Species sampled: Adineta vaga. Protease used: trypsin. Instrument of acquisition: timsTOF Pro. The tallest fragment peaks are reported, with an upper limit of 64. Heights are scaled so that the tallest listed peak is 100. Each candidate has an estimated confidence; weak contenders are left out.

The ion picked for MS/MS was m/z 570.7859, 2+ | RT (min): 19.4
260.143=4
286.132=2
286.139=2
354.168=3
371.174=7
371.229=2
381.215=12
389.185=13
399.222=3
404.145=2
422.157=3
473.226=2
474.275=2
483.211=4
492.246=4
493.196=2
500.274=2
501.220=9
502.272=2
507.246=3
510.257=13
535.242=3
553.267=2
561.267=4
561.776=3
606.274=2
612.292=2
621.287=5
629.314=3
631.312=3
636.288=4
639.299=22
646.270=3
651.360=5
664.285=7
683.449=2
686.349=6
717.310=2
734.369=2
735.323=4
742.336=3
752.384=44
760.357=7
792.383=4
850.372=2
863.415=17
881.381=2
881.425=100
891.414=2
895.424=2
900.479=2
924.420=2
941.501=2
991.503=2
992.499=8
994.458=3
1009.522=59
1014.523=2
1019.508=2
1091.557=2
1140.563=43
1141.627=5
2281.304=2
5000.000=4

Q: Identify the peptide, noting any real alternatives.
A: MKELEEYAK, confident

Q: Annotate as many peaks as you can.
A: 381.215 -> y3; 510.257 -> y4; 639.299 -> y5; 752.384 -> y6; 881.425 -> y7; 1009.522 -> y8; 260.143 -> b2; 389.185 -> b3; 502.272 -> b4; 631.312 -> b5; 760.357 -> b6; 994.458 -> b8; 492.246 -> y4-H2O; 621.287 -> y5-H2O; 734.369 -> y6-H2O; 863.415 -> y7-H2O; 991.503 -> y8-H2O; 992.499 -> y8-NH3; 371.174 -> b3-H2O; 474.275 -> a4; 561.776 -> prec-H2O^2; 1140.563 -> prec; 371.229 -> KEL internal; 404.145 -> EEY-H2O internal; 422.157 -> EEY internal; 493.196 -> EEYA internal; 500.274 -> KELE internal; 501.220 -> ELEE internal; 535.242 -> LEEY internal

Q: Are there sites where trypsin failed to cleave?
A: Missed cleavages: 1; C-terminal to K2.

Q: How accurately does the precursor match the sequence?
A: m/z calculated: 570.7839. Resulting error: +3.5 ppm.

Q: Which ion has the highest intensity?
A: The ion y7 accounts for m/z 881.425: the last 7 residues (ELEEYAK), charge 1+.

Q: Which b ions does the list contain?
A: b2, b3, b4, b5, b6 and b8.